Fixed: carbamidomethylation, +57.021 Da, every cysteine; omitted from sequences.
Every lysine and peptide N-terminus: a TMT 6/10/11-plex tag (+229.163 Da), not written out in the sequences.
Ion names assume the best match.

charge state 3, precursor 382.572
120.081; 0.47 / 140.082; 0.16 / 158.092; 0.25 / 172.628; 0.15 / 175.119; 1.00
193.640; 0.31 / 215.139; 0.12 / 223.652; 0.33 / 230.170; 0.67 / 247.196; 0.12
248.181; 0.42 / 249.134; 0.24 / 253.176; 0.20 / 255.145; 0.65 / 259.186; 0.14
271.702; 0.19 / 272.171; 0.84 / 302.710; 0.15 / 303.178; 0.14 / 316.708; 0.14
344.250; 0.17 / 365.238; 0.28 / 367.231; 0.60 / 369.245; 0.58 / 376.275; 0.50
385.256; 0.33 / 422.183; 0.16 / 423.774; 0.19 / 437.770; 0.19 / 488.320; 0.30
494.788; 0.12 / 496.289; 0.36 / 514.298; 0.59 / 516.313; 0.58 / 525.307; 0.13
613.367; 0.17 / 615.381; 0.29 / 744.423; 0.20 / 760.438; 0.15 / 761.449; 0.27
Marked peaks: 120.081: immonium F | 158.092: y1-NH3 | 175.119: y1 | 193.640: b1 2+ | 230.170: intact tag | 255.145: y2-NH3 | 272.171: y2 | 316.708: b3 2+ | 385.256: y3 | 437.770: b5 2+ | 496.289: y4-H2O | 514.298: y4 | 516.313: b2-NH3 | 613.367: y5 | 615.381: b3-NH3 | 744.423: b4-NH3 | 760.438: y6 | 761.449: b4
Possible identities:
#1 RFVEIPR, very high
PTMs: only the fixed ones
Chemical formula: C50[13C]4H89N14[15N]O12
Calculated mass: 1144.6920 Da
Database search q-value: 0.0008
Protein's organism: Homo sapiens
Measured neutral mass: 1144.694 Da
Order not shown by the fragments: none

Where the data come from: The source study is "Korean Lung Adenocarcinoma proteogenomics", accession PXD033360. In terms of species, the sample is from Homo sapiens. Conditions of this sample: material: lung tissue; clinical group: never-smoker lung adenocarcinoma without EGFR or ALK alteration; extract: tryptic peptides, high-pH reversed-phase fraction, global proteome; fraction: 5. Proteolytic enzyme: trypsin. How were the spectra acquired? On Q Exactive, using HCD.